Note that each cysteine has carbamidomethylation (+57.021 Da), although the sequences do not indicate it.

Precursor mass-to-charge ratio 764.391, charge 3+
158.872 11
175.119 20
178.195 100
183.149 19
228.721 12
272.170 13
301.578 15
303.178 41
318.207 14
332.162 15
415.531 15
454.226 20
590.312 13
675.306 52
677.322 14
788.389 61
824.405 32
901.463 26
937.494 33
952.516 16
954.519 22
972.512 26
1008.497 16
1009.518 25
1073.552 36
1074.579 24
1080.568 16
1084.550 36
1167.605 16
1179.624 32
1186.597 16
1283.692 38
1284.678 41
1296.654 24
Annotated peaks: 175.119: y1, 303.178: y2, 675.306: y5, 788.389: y6, 901.463: y7, 937.494: b17(2+), 972.512: y8, 1073.552: y9, 1283.692: y11
Putative peptide: TKDSGLFCVPLTALLEQDQR
Confidence: 90%
Next best: -
Elemental formula: C99H163N27O33S | Matched intensity: 37% | Backbone bonds with an ion: 9 of 19 | Organism: Homo sapiens | Measured neutral mass: 2290.151 Da | Stretches of unproven order: T1-V9, P10-L11, E16-Q17

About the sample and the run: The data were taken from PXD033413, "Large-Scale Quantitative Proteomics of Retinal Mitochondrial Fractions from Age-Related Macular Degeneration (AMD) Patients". Sample from Homo sapiens. The sample: material: retinal pigment epithelium, organelle-enriched fraction; clinical group: no AMD (Minnesota Grading System stage 1). Proteolysis was carried out with trypsin. The data come from Orbitrap Fusion Lumos.